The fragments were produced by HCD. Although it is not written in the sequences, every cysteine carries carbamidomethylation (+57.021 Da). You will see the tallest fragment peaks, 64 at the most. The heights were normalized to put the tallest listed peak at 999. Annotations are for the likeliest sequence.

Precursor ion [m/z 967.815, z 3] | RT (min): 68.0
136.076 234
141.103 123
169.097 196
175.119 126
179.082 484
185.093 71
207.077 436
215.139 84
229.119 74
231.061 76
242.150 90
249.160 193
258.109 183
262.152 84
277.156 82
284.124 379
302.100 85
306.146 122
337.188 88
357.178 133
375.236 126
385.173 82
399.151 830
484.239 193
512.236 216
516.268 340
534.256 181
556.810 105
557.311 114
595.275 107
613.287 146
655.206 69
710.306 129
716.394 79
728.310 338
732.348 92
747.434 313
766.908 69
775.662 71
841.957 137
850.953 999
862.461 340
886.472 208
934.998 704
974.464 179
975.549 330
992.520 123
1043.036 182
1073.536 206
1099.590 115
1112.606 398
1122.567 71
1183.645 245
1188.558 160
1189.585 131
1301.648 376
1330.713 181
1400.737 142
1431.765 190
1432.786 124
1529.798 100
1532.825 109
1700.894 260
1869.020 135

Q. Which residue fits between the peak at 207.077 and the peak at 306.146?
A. The peaks are 99.069 apart, matching valine (V) with residue mass 99.068.

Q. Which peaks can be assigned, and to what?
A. 175.119 [y1 +R], 262.152 [y2 +S], 375.236 [y3 +L], 747.434 [y7], 862.461 [y8 +D], 975.549 [y9 +L], 1112.606 [y10 +H], 556.810 [y10(2+)], 1183.645 [y11 +A], 1330.713 [y12 +F], 1431.765 [y13 +T], 766.908 [y14(2+) +T], 1700.894 [y16 +PA], 850.953 [y16(2+)], 886.472 [y17(2+) +A], 934.998 [y18(2+) +P], 992.520 [y19(2+) +D], 1043.036 [y20(2+) +T], 207.077 [b1 +(carb)-Y], 306.146 [b2 +V], 179.082 [a1], 141.103 [PA-CO internal], 169.097 [PA internal], 215.139 [LT internal], 229.119 [DL internal], 231.061 [DD internal], 284.124 [PAD internal], 302.100 [ADD internal], 337.188 [PAPA internal], 385.173 [TDPA internal], 399.151 [PADD internal], 512.236 [PADDL internal], 613.287 [PADDLT internal], 136.076 [immonium Y], 557.311 [y10(2+)+i]

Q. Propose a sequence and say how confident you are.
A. (carb)-YVPADDLTDPAPATTFAHLDATTVLSR - 99%

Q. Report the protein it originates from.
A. ATP synthase F(1) complex subunit beta, mitochondrial (ATP5F1B, P06576), residues 361 to 387.

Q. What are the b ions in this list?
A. b1 and b2.